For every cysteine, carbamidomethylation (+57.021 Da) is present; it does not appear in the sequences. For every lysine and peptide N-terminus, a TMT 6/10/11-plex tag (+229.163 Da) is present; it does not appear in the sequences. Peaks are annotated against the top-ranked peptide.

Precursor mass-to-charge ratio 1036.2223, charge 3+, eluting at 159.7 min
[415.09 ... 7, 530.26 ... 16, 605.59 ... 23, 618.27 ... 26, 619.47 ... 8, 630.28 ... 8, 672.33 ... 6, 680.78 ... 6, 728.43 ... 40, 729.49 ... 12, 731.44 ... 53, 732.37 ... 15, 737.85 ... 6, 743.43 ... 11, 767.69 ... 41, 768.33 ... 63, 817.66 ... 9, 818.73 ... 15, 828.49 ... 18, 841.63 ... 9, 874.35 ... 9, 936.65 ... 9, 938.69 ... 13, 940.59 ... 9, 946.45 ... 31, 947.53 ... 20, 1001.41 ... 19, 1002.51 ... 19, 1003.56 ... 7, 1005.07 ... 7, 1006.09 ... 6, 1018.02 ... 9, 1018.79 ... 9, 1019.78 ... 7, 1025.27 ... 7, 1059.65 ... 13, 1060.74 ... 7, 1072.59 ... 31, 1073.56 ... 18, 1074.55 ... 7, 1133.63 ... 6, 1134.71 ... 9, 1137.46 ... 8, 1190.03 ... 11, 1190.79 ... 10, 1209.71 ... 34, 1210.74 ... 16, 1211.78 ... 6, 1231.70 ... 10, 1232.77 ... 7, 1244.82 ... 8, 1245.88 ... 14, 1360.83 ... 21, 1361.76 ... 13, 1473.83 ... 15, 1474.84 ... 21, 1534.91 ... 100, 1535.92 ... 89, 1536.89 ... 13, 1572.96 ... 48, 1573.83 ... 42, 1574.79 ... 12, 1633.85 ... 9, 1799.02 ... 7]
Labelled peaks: 530.26 y(4); 605.59 y(10)²⁺; 618.27 b(4); 680.78 b(11)²⁺; 728.43 y(6); 729.49 y(6) 13C; 731.44 b(5); 732.37 b(5) 13C; 768.33 y(13)²⁺; 817.66 y(14)²⁺; 841.63 y(7); 874.35 y(15)²⁺; 938.69 y(16)²⁺; 940.59 b(16)-H2O²⁺; 946.45 b(7); 947.53 b(7) 13C; 1001.41 y(8); 1018.02 b(17)²⁺; 1059.65 b(8); 1060.74 b(8) 13C; 1072.59 y(9); 1073.56 y(9) 13C; 1133.63 b(19)²⁺; 1190.03 b(20)²⁺; 1209.71 y(10); 1210.74 y(10) 13C; 1231.70 b(10); 1232.77 b(10) 13C; 1360.83 b(11); 1361.76 b(11) 13C; 1473.83 b(12); 1534.91 y(13); 1535.92 y(13) 13C; 1572.96 b(13); 1573.83 b(13) 13C; 1633.85 y(14); 1799.02 b(15)
Sequence: MGTVISQLGDELVPEVHACLPTLLER (0.99)
Elemental formula: C133[13C]4H229N34[15N]O42S2
Calculated monoisotopic mass: 3105.6405 Da
Share of listed intensity explained: 75%
Cleavages seen: 15 of 25
Protein match: Cullin-associated NEDD8-dissociated protein 1 (PAPYR_1660, A0ABQ8UUC3)
Location: 595-620
Taxon: Paratrimastix pyriformis
Order not shown by the fragments: M1-V4, S6-Q7, G9-D10, P14-E15, P21-T22, L23-R26

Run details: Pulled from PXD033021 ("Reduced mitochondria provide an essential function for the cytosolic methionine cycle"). Derived from Paratrimastix pyriformis. The digestion used trypsin. Spectra were acquired by CID fragmentation; the instrument was Orbitrap Fusion. Fragment m/z values are accurate only to about 0.5.